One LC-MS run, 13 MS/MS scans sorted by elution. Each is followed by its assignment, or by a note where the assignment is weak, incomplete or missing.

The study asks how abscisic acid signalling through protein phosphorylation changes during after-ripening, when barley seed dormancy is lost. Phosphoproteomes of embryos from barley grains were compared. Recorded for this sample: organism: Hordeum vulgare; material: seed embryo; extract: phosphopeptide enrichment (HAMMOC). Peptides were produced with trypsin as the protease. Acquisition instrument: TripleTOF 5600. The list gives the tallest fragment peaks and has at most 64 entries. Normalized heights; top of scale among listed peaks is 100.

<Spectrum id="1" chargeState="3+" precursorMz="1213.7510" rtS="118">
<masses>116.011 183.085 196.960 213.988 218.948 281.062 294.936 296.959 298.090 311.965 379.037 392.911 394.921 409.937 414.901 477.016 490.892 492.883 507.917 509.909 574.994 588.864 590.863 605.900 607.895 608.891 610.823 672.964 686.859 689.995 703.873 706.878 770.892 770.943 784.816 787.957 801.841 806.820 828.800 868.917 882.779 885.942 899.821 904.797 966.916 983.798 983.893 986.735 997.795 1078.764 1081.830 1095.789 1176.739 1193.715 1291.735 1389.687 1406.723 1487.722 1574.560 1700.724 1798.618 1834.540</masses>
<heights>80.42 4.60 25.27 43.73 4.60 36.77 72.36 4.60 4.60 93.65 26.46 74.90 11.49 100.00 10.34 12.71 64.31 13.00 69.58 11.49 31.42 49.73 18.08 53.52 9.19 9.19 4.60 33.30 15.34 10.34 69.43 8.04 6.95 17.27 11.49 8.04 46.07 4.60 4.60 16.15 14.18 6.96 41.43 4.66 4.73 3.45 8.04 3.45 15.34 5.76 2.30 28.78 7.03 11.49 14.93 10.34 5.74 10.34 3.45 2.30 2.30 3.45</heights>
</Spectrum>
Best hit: unassigned

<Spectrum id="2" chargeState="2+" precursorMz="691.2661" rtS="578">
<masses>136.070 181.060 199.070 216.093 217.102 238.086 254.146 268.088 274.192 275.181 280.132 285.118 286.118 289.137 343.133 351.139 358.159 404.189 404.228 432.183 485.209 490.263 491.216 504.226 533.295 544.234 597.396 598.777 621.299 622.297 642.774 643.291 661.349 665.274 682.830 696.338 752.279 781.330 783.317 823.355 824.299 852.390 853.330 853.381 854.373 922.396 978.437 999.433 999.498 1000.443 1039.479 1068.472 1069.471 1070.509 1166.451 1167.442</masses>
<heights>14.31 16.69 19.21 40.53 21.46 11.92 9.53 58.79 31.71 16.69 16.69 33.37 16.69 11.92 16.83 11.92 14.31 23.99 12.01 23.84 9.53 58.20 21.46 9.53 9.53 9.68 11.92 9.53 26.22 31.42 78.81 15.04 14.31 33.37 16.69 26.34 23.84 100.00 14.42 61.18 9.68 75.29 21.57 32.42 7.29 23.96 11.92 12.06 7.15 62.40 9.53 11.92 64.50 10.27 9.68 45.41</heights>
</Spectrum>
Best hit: SQS[Phospho]FAC[Carbamidomethyl]MSEVR (99%)
Modified residues: phosphorylation on S3 and carbamidomethylation on C6
Molecular formula: C52H85N16O22PS2
Mass error: -1.9 ppm
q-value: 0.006
Identified fragments:
| m/z | ion |
|---|---|
| 274.192 | y2 |
| 490.263 | y4 |
| 621.299 | y5 |
| 781.330 | y6 |
| 999.433 | y8 |
| 1166.451 | y9 |
| 491.216 | y8-18^2 |
| 1068.472 | y9-98 |
| 199.070 | b2-17 |
| 285.118 | b3-98 |
| 432.183 | b4-98 |

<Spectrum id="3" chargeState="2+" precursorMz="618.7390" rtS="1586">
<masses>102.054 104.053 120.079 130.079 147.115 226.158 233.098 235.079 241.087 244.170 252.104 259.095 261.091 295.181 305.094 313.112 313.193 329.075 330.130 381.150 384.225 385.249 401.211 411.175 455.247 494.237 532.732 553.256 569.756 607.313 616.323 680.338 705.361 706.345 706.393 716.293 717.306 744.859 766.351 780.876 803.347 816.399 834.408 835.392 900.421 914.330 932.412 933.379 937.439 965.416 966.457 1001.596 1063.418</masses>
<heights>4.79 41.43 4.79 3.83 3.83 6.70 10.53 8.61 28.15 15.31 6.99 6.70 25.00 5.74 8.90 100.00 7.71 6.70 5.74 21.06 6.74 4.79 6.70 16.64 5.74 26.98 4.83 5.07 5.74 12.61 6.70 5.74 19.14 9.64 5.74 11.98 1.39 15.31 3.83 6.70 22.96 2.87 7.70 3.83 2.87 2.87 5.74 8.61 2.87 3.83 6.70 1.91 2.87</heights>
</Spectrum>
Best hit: [Acetyl]-MMESYAAS[Phospho]PK (99%)
Modified residues: acetylation on the N-terminus and phosphorylation on S8
Molecular formula: C49H78N11O20PS2
Mass error: +2.5 ppm
Identified fragments:
| m/z | ion |
|---|---|
| 147.115 | y1 |
| 244.170 | y2 |
| 411.175 | y3 |
| 716.293 | y6 |
| 803.347 | y7 |
| 1063.418 | y9 |
| 305.094 | b2 |
| 226.158 | y2-18 |
| 313.193 | y3-98 |
| 384.225 | y4-98 |
| 705.361 | y7-98 |
| 834.408 | y8-98 |
| 569.756 | prec-98^2 |
| 102.054 | E immonium |
| 104.053 | M immonium |

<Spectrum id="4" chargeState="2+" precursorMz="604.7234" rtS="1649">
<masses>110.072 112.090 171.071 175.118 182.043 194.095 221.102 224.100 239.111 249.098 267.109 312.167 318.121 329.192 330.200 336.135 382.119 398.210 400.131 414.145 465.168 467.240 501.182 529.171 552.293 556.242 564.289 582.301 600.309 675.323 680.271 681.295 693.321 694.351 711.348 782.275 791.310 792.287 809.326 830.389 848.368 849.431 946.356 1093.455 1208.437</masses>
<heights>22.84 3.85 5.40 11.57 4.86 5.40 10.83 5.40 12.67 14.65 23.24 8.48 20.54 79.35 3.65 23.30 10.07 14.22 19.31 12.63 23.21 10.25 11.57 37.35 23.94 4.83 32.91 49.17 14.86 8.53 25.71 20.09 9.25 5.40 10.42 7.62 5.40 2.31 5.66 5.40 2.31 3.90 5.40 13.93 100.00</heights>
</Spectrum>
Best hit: DM[Oxidation]HEPSS[Phospho]PGR (95%)
Modified residues: oxidation on M2 and phosphorylation on S7
Molecular formula: C44H70N15O21PS
Mass error: -0.5 ppm
Identified fragments:
| m/z | ion |
|---|---|
| 175.118 | y1 |
| 329.192 | y3 |
| 680.271 | y6 |
| 809.326 | y7 |
| 400.131 | b3 |
| 529.171 | b4 |
| 312.167 | y3-17 |
| 398.210 | y4-98 |
| 582.301 | y6-98 |
| 711.348 | y7-98 |
| 791.310 | y7-18 |
| 792.287 | y7-17 |
| 382.119 | b3-18 |
| 465.168 | b4-64 |
| 782.275 | b7-98 |
| 1208.437 | prec |
| 239.111 | internal HE-28 |
| 249.098 | internal HE-18 |
| 267.109 | internal HE |
| 414.145 | internal M[Oxidation]HE |
| 110.072 | H immonium |

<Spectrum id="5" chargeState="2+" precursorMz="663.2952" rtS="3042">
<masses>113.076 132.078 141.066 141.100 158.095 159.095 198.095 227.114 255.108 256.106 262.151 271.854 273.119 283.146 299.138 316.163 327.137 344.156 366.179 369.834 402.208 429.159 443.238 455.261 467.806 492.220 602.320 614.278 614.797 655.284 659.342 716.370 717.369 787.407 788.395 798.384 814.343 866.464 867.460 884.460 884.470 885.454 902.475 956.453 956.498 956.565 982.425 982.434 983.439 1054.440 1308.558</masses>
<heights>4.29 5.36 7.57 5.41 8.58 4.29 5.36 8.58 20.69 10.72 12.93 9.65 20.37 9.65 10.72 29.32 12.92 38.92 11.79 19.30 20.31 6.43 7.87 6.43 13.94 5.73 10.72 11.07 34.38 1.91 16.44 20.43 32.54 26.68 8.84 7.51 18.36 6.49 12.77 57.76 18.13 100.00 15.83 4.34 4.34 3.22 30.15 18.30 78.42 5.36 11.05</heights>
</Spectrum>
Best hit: GTNAPAGGTVAS[Phospho]SR (90%) or GTNAPAGGTVASS[Phospho]R (5%)
Too few site-determining ions to place the modification firmly.
Modified residues: phosphorylation on S12
Molecular formula: C49H85N18O23P
Mass error: -1.1 ppm
Identified fragments for the first candidate:
| m/z | ion |
|---|---|
| 262.151 | y2 |
| 814.343 | y8 |
| 982.434 | y10 |
| 273.119 | b3 |
| 344.156 | b4 |
| 158.095 | y1-17 |
| 402.208 | y4-98 |
| 602.320 | y6-98 |
| 659.342 | y7-98 |
| 716.370 | y8-98 |
| 787.407 | y9-98 |
| 884.460 | y10-98 |
| 141.066 | b2-18 |
| 255.108 | b3-18 |
| 316.163 | a4 |

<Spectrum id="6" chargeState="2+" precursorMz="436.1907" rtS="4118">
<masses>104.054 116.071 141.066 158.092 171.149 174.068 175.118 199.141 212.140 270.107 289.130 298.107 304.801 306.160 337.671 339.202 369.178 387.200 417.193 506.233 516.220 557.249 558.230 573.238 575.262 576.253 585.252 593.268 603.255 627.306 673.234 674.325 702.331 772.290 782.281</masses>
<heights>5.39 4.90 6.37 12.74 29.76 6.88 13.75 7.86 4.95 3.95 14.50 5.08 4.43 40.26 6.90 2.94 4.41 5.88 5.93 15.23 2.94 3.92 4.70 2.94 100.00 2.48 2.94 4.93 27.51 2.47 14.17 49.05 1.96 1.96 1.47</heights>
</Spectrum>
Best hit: VVS[Phospho]AEMR (95%)
Modified residues: phosphorylation on S3
Molecular formula: C32H59N10O14PS
Mass error: -0.2 ppm
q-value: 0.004
Identified fragments:
| m/z | ion |
|---|---|
| 175.118 | y1 |
| 306.160 | y2 |
| 506.233 | y4 |
| 673.234 | y5 |
| 772.290 | y6 |
| 199.141 | b2 |
| 158.092 | y1-17 |
| 289.130 | y2-17 |
| 417.193 | y3-18 |
| 575.262 | y5-98 |
| 674.325 | y6-98 |
| 337.671 | y6-98^2 |
| 339.202 | b4-98 |
| 171.149 | a2 |
| 387.200 | prec-98^2 |
| 104.054 | M immonium |

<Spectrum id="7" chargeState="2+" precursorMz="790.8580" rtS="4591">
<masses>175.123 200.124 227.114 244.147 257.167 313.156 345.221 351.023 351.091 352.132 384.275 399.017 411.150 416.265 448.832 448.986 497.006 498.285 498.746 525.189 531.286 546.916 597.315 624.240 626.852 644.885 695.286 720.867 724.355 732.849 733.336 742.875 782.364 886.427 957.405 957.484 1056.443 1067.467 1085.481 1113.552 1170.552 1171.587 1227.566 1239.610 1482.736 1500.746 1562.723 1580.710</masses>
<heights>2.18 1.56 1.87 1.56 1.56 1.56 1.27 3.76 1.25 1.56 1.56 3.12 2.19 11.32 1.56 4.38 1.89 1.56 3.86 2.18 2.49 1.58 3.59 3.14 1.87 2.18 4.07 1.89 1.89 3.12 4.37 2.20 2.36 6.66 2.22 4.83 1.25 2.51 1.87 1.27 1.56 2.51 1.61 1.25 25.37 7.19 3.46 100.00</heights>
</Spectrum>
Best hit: SRS[Phospho]GGVAPEEDAAVR (90%) or S[Phospho]RSGGVAPEEDAAVR (10%)
Too few site-determining ions to place the modification firmly.
Modified residues: phosphorylation on S3
Molecular formula: C60H102N21O27P
Mass error: +1.4 ppm
Identified fragments for the first candidate:
| m/z | ion |
|---|---|
| 345.221 | y3 |
| 416.265 | y4 |
| 531.286 | y5 |
| 886.427 | y8 |
| 1113.552 | y11 |
| 1170.552 | y12 |
| 525.189 | b5 |
| 624.240 | b6 |
| 695.286 | b7 |
| 1239.610 | y13-98 |
| 227.114 | b2-17 |
| 313.156 | b3-98 |
| 597.315 | b7-98 |
| 1067.467 | b11-98 |
| 1580.710 | prec |

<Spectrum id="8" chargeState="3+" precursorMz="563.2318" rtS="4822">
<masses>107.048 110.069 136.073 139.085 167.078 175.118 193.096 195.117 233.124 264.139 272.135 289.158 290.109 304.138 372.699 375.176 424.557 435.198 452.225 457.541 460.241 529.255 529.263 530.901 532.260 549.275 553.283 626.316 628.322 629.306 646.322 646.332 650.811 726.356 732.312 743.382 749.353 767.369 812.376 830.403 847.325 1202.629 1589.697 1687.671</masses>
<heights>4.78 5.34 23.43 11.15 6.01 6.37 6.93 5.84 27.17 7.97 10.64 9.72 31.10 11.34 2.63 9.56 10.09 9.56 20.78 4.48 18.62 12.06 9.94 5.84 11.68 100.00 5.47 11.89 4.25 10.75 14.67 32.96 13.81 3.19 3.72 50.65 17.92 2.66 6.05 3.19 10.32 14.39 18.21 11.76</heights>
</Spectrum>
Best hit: GYS[Phospho]PHRS[Phospho]PPPYGGR (95%) or GY[Phospho]SPHRS[Phospho]PPPYGGR (5%)
Too few site-determining ions to place the modification firmly.
Modified residues: phosphorylation on S3 and phosphorylation on S7
Molecular formula: C68H100N22O25P2
Mass error: +1.8 ppm
Identified fragments for the first candidate:
| m/z | ion |
|---|---|
| 175.118 | y1 |
| 289.158 | y3 |
| 452.225 | y4 |
| 549.275 | y5 |
| 646.332 | y6 |
| 743.382 | y7 |
| 650.811 | y11^2 |
| 272.135 | y3-17 |
| 435.198 | y4-17 |
| 532.260 | y5-17 |
| 629.306 | y6-17 |
| 726.356 | y7-17 |
| 553.283 | y10-98^2 |
| 1202.629 | y11-98 |
| 290.109 | b3-98 |
| 847.325 | b7-98 |
| 193.096 | a2 |
| 1687.671 | prec |
| 110.069 | H immonium |
| 136.073 | Y immonium |

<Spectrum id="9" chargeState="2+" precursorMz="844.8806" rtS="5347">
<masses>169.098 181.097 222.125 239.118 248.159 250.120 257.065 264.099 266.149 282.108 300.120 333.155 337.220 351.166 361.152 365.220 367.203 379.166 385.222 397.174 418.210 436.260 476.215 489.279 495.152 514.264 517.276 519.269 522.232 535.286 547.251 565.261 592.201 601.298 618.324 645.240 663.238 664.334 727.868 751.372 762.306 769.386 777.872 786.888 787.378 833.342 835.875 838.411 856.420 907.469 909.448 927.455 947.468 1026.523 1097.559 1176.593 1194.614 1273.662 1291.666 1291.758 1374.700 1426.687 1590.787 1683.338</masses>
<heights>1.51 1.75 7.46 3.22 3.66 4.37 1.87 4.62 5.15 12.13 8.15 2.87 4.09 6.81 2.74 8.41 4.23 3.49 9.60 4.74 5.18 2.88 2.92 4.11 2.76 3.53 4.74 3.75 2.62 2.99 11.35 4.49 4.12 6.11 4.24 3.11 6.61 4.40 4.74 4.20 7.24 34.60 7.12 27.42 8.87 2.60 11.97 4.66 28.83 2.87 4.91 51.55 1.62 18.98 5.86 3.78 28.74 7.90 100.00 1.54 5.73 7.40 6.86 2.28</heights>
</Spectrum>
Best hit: [Acetyl]-SST[Phospho]PPAVASPASEHTK (65%) or [Acetyl]-SS[Phospho]TPPAVASPASEHTK (15%) or [Acetyl]-S[Phospho]STPPAVASPASEHTK (15%)
Too few site-determining ions to place the modification firmly.
Identified fragments for the first candidate:
| m/z | ion |
|---|---|
| 248.159 | y2 |
| 385.222 | y3 |
| 514.264 | y4 |
| 601.298 | y5 |
| 769.386 | y7 |
| 856.420 | y8 |
| 927.455 | y9 |
| 1026.523 | y10 |
| 1097.559 | y11 |
| 1194.614 | y12 |
| 1291.666 | y13 |
| 495.152 | b4 |
| 592.201 | b5 |
| 663.238 | b6 |
| 762.306 | b7 |
| 833.342 | b8 |
| 367.203 | y3-18 |
| 751.372 | y7-18 |
| 838.411 | y8-18 |
| 909.448 | y9-18 |
| 1176.593 | y12-18 |
| 1273.662 | y13-18 |
| 1374.700 | y14-98 |
| 300.120 | b3-98 |
| 397.174 | b4-98 |
| 565.261 | b6-98 |
| 664.334 | b7-98 |
| 835.875 | prec-18^2 |
| 169.098 | internal PA |
| 266.149 | internal PPA |
| 365.220 | internal PPAV |
| 522.232 | internal PASEH |

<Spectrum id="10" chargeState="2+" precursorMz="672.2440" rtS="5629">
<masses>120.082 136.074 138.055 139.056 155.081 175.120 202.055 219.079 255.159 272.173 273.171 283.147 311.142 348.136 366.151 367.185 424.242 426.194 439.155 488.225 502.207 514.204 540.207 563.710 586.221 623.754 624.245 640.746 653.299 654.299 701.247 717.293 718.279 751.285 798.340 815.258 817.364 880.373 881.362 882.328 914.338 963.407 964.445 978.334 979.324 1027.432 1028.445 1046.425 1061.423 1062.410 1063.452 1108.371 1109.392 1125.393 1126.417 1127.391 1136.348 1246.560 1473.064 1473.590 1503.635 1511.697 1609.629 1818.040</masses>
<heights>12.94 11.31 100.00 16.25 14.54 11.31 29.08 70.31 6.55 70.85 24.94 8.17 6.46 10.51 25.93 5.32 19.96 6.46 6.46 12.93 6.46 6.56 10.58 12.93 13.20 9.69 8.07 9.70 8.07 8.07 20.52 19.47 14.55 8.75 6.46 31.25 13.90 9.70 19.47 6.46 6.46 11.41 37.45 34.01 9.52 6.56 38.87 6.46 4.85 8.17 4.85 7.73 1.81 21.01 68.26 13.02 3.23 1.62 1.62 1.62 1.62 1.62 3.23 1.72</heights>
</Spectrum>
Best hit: AM[Oxidation]FYNDM[Oxidation]S[Phospho]PR (99%)
Modified residues: oxidation on M2, oxidation on M7 and phosphorylation on S8
Molecular formula: C53H79N14O21PS2
Mass error: +0.8 ppm
Identified fragments:
| m/z | ion |
|---|---|
| 175.120 | y1 |
| 272.173 | y2 |
| 978.334 | y7 |
| 1125.393 | y8 |
| 219.079 | b2 |
| 366.151 | b3 |
| 488.225 | y4-98 |
| 717.293 | y6-98 |
| 880.373 | y7-98 |
| 914.338 | y7-64 |
| 1027.432 | y8-98 |
| 1108.371 | y8-17 |
| 155.081 | b2-64 |
| 348.136 | b3-18 |
| 540.207 | internal FYND |
| 120.082 | F immonium |
| 136.074 | Y immonium |

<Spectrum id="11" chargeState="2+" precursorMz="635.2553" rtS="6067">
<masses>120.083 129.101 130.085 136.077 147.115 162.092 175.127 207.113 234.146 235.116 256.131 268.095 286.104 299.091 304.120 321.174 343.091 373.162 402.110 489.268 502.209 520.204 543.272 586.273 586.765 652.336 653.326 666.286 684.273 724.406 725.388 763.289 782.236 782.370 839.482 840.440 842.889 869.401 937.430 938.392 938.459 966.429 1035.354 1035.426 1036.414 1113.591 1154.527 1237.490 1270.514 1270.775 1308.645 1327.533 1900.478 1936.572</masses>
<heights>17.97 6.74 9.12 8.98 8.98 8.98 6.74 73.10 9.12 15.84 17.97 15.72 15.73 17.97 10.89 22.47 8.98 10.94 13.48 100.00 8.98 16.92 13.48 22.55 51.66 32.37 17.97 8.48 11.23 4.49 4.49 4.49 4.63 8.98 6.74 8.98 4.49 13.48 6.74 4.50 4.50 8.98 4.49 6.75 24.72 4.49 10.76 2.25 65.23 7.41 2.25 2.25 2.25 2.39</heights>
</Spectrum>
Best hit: SFS[Phospho]SEYPASSK (75%) or SFSS[Phospho]EYPASSK (15%) or S[Phospho]FSSEYPASSK (10%)
Too few site-determining ions to place the modification firmly.
Identified fragments for the first candidate:
| m/z | ion |
|---|---|
| 147.115 | y1 |
| 234.146 | y2 |
| 321.174 | y3 |
| 489.268 | y5 |
| 652.336 | y6 |
| 1035.426 | y9 |
| 402.110 | b3 |
| 130.085 | y1-17 |
| 937.430 | y9-98 |
| 520.204 | b5-98 |
| 938.392 | b9-98 |
| 207.113 | a2 |
| 586.273 | prec-98^2 |
| 256.131 | internal PAS |
| 120.083 | F immonium |
| 136.077 | Y immonium |

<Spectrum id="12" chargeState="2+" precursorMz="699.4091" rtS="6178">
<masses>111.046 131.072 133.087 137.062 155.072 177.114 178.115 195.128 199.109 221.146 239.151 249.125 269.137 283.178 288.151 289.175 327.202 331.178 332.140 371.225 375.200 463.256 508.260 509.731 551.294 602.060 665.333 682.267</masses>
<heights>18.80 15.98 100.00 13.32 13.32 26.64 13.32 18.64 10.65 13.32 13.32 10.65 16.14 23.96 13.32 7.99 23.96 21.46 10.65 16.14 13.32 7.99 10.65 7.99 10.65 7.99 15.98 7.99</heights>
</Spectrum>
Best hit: KELLQAIQVAER (25%) or other (75%)
Identified fragments:
| m/z | ion |
|---|---|
| 375.200 | y3 |
| 371.225 | b3 |

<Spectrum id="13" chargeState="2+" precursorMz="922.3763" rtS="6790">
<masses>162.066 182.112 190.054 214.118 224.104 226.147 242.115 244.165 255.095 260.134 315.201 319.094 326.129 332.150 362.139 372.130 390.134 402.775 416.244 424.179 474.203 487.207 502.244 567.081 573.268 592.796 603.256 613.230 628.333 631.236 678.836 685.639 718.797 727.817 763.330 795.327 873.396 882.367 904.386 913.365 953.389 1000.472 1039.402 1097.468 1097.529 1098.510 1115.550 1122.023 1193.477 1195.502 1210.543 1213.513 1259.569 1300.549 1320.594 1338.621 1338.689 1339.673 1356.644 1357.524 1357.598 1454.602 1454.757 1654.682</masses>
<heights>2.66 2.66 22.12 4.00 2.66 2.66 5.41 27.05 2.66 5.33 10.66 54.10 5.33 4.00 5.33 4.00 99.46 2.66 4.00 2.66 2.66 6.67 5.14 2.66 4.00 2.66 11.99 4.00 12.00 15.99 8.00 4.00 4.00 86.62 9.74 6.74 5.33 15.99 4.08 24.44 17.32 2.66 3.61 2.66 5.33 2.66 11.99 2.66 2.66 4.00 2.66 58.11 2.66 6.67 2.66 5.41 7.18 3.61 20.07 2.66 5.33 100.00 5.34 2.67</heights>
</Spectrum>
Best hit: [Acetyl]-M[Oxidation]EAPGSPYASS[Phospho]PDTAPK (98%)
Modified residues: acetylation on the N-terminus, oxidation on M1 and phosphorylation on S11
Molecular formula: C75H115N18O32PS
Mass error: -0.1 ppm
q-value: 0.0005
Identified fragments:
| m/z | ion |
|---|---|
| 244.165 | y2 |
| 315.201 | y3 |
| 416.244 | y4 |
| 628.333 | y6 |
| 795.327 | y7 |
| 882.367 | y8 |
| 953.389 | y9 |
| 1213.513 | y11 |
| 1300.549 | y12 |
| 1454.602 | y14 |
| 727.817 | y14^2 |
| 763.330 | y15^2 |
| 1654.682 | y16 |
| 190.054 | b1 |
| 319.094 | b2 |
| 390.134 | b3 |
| 631.236 | b6 |
| 1115.550 | y11-98 |
| 1195.502 | y11-18 |
| 1259.569 | y13-98 |
| 1356.644 | y14-98 |
| 678.836 | y14-98^2 |
| 718.797 | y14-18^2 |
| 255.095 | b2-64 |
| 613.230 | b6-18 |
| 362.139 | a3 |
| 873.396 | prec-98^2 |
| 913.365 | prec-18^2 |
| 224.104 | internal PGS-18 |
| 242.115 | internal PGS |
| 573.268 | internal PGSPYA |